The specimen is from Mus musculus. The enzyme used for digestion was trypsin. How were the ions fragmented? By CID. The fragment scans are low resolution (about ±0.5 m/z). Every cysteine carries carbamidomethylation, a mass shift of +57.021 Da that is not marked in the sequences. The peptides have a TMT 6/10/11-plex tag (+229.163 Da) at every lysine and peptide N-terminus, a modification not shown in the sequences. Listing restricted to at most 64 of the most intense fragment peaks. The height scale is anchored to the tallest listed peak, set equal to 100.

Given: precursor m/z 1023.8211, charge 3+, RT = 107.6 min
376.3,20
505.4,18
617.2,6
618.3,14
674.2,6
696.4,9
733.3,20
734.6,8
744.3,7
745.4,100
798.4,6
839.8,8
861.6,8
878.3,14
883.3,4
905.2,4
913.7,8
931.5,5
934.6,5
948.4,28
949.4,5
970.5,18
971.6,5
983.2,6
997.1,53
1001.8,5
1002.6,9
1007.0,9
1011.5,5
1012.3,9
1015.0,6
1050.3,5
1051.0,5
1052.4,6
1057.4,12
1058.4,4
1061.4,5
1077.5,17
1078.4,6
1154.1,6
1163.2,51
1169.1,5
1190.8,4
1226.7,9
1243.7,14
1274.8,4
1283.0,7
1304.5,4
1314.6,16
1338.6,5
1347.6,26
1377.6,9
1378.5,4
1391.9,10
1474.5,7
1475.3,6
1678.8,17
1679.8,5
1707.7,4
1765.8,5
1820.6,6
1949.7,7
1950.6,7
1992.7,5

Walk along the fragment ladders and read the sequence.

Neutral mass 3068.441 Da (precursor m/z 1023.8211, 3+).

y ions: C-terminus first, starting mass water plus a proton (19.018):
y1 376.3: +357.3 = K(+229.16)
y2 505.4: +129.1 = E
y3 618.3: +112.9 = L/I
y4 733.3: +115.0 = D
y5 861.6: +128.3 = Q
y6 948.4: +86.8 = S
y7 1077.5: +129.1 = E
y8 1190.8: +113.3 = L/I
y10 1391.9: +201.1 = tentatively N + S, order unknown
Whole peptide (MH+) minus the last y ion: 1677.5 = a gap (residues unknown)

b series, read from the N-terminus, starting from a proton (1.007):
b ion 617.2: +616.2 = a gap (residues unknown)
b ion 674.2: +57.0 = G
b ion 745.4: +71.2 = A
b ion 970.5: +225.1 = tentatively P + Q, order unknown
b ion 1057.4: +86.9 = S
b ion 1243.7: +186.3 = W
b ion 1314.6: +70.9 = A
b ion 1474.5: +159.9 = C(+57.02)
b ion 1678.8: +204.3 = tentatively F + G, or G + M(+15.99), order unknown
b ion 1765.8: +87.0 = S
b ion 1992.7: +226.9 = tentatively A + R, or L/I + N, or Q + V, order unknown

Across the two ladders, b 1765.8 to the complement of y 1190.8: 113.9 = N

Result: <gap 616.2>GA<gap 225.1>SWAC<gap 204.3>SNLESQDLEK, incomplete where a mass is shown. Any L could be I.

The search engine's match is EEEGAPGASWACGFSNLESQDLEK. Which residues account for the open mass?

(+229.16)-EEE weighs 616.291, for the gap of 616.2.
PGA weighs 225.111, for the gap of 225.1.
GF weighs 204.090, for the gap of 204.3.
Whole peptide: calculated 3068.444 Da, measured 3068.441.

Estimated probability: 99%
Annotated peaks: y1 = 376.3, y2 = 505.4, b3 = 617.2, y3 = 618.3, b4 = 674.2, y10++ = 696.4, y4 = 733.3, b5 = 745.4, y12++ = 798.4, b14++ = 839.8, y5 = 861.6, y13++ = 878.3, y6 = 948.4, y6 isotope = 949.4, b8 = 970.5, b8 isotope = 971.6, b17++ = 997.1, y15++ = 1007.0, b18-H2O++ = 1052.4, b9 = 1057.4, b9 isotope = 1058.4, b18++ = 1061.4, y7 = 1077.5, y7 isotope = 1078.4, y19-H2O++ = 1154.1, y19++ = 1163.2, b20++ = 1169.1, y8 = 1190.8, b21++ = 1226.7, b10 = 1243.7, b11 = 1314.6, b23-H2O++ = 1338.6, y10 = 1391.9, b12 = 1474.5, b14 = 1678.8, b14 isotope = 1679.8, b15 = 1765.8, b17 = 1992.7